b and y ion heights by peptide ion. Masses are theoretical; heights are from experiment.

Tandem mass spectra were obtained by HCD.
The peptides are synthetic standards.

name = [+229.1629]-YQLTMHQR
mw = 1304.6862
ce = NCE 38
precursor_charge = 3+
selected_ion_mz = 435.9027
m/e int label
175.119 43 y1
220.622 28 y3^2
286.142 14 y4^2
303.178 25 y2
393.234 47 b1
440.236 54 y3
521.292 100 b2
571.277 43 y4
634.376 26 b3
672.325 27 y5
735.424 11 b4
785.409 4 y6

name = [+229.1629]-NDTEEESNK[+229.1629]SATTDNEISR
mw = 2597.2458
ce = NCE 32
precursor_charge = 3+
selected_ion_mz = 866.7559
m/e int label
175.119 19 y1
262.151 7 y2
344.213 12 b1
375.235 21 y3
459.240 69 b2
560.288 12 b3
618.321 98 y5
689.330 21 b4
725.889 12 y11^2
753.378 26 b9^2
782.910 10 y12^2
796.894 26 b10^2
826.426 33 y13^2
832.412 26 b11^2
834.395 10 y7
882.936 19 b12^2
890.947 21 y14^2
935.443 12 y8
947.416 17 b6
955.469 26 y15^2
990.974 100 b14^2
1006.480 10 y9
1070.514 48 y17^2
1093.512 17 y10
1112.516 33 b16^2
1169.058 10 b17^2
1212.574 19 b18^2

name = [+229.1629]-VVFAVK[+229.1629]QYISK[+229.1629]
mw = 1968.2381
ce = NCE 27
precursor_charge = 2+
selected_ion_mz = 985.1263
m/e int label
329.239 88 b1
376.276 62 y1
428.307 63 b2
463.308 100 y2
575.375 55 b3
576.392 41 y3
612.889 25 y6^2
646.413 50 b4
662.424 14 y7^2
697.434 23 b8^2
697.942 30 y8^2
739.455 68 y4
745.481 54 b5
753.976 49 b9^2
771.476 44 y9^2
821.011 61 y10^2
867.514 52 y5
1102.739 43 b6
1224.772 44 y6
1230.797 26 b7
1323.840 24 y7
1393.861 23 b8
1394.877 36 y8
1506.945 39 b9
1541.946 33 y9
1641.014 27 y10

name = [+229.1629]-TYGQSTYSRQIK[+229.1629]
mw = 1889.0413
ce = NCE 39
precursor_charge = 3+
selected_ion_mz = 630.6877
m/e int label
331.218 48 b1
376.276 100 y1
387.263 6 y4^2
430.779 7 y5^2
489.360 49 y2
494.281 24 b2
512.311 6 y6^2
551.303 25 b3
562.835 7 y7^2
606.351 10 y8^2
617.418 53 y3
637.322 34 b9^2
670.380 8 y9^2
679.361 35 b4
698.891 33 y10^2
701.352 15 b10^2
757.894 9 b11^2
766.393 24 b5
773.519 2 y4
780.423 50 y11^2
1030.504 8 b7
1117.536 5 b8
1211.695 3 y8

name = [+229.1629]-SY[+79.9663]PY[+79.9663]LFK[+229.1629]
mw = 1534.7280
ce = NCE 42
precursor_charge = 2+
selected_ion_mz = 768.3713
m/e int label
317.202 100 b1
376.276 87 y1
488.759 11 y5^2
523.344 53 y2
560.232 49 b2
636.428 26 y3
657.285 1 b3
879.458 5 y4
900.314 7 b4
976.511 29 y5
1013.398 3 b5
1160.467 3 b6

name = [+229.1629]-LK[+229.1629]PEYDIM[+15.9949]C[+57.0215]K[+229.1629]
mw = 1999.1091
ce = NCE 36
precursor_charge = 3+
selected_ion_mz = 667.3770
m/e int label
342.175 1 y3^2
343.254 9 b1
350.760 19 b2^2
376.276 9 y1
463.807 22 b4^2
536.306 16 y2
545.339 6 b5^2
602.853 100 b6^2
659.395 18 b7^2
683.342 5 y3
700.512 7 b2
732.912 3 b8^2
796.426 5 y4
812.928 1 b9^2
829.438 3 y9^2
911.453 2 y5
926.608 2 b4
1074.516 1 y6
1204.698 6 b6
1300.611 2 y8
1317.782 2 b7
1624.848 2 b9

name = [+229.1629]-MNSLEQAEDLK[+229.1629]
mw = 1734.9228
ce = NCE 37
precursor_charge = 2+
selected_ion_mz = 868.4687
m/e int label
361.211 35 b1
376.276 52 y1
475.254 34 b2
489.360 100 y2
562.286 47 b3
604.387 26 y3
675.370 32 b4
733.429 17 y4
804.412 55 b5
932.471 43 b6
1003.508 17 b7
1061.568 17 y7
1132.551 13 b8
1174.652 8 y8
1247.578 45 b9
1261.684 8 y9
1360.662 6 b10
1375.727 9 y10

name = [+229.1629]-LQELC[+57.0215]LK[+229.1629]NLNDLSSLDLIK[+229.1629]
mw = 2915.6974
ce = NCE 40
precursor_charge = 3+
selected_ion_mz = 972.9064
m/e int label
343.254 45 b1
376.276 100 y1
471.313 34 b2
489.360 36 y2
600.355 50 b3
602.444 64 y3
672.410 22 b7^2
713.440 27 b4
717.471 25 y4
729.431 32 b8^2
730.432 4 y11^2
785.973 12 b9^2
830.555 11 y5
842.995 17 b10^2
873.470 37 b5
900.508 74 b11^2
917.587 14 y6
957.050 10 b12^2
966.083 2 y13^2
986.554 21 b6
1000.566 9 b13^2
1004.619 24 y7
1022.625 2 y14^2
1044.082 5 b14^2
1100.624 3 b15^2
1102.640 2 y15^2
1117.703 20 y8
1158.138 28 b16^2
1214.680 6 b17^2
1223.703 2 y17^2
1232.730 6 y9
1271.222 1 b18^2
1287.733 3 y18^2
1343.812 3 b7
1346.773 7 y10
1459.857 3 y11
1573.900 4 y12
1684.982 1 b10
1800.009 2 b11

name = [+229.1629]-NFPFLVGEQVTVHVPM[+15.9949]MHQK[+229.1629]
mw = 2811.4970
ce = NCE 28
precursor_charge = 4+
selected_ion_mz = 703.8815
m/e int label
376.276 20 y1
484.927 10 y10^3
491.282 20 b2
504.334 20 y2
508.765 40 y6^2
517.949 10 y11^3
558.299 20 y7^2
603.650 10 y13^3
622.657 30 y14^3
626.828 60 y8^2
676.362 30 y9^2
726.886 80 y10^2
735.403 80 b4
776.420 50 y11^2
840.450 20 y12^2
848.487 100 b5
904.971 10 y13^2
933.482 40 y14^2
947.555 40 b6
1004.577 10 b7
1016.522 30 y6
1133.619 20 b8

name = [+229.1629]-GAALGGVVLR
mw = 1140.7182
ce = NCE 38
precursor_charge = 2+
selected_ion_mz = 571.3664
m/e int label
175.119 100 y1
287.192 16 b1
288.203 9 y2
300.695 2 y6^2
358.229 19 b2
387.271 3 y3
428.274 2 y9^2
429.266 25 b3
542.350 18 b4
543.361 8 y5
599.371 9 b5
600.383 16 y6
656.393 63 b6
713.467 11 y7
755.461 72 b7
784.504 11 y8
854.530 43 b8
855.541 24 y9
967.614 10 b9

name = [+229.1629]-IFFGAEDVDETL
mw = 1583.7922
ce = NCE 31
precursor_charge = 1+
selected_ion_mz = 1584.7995
m/e int label
343.254 54 b1
490.323 54 b2
637.391 41 b3
694.413 33 b4
765.450 32 b5
894.492 31 b6
1009.519 100 b7
1108.588 21 b8
1223.615 53 b9
1352.657 21 b10
1453.705 8 b11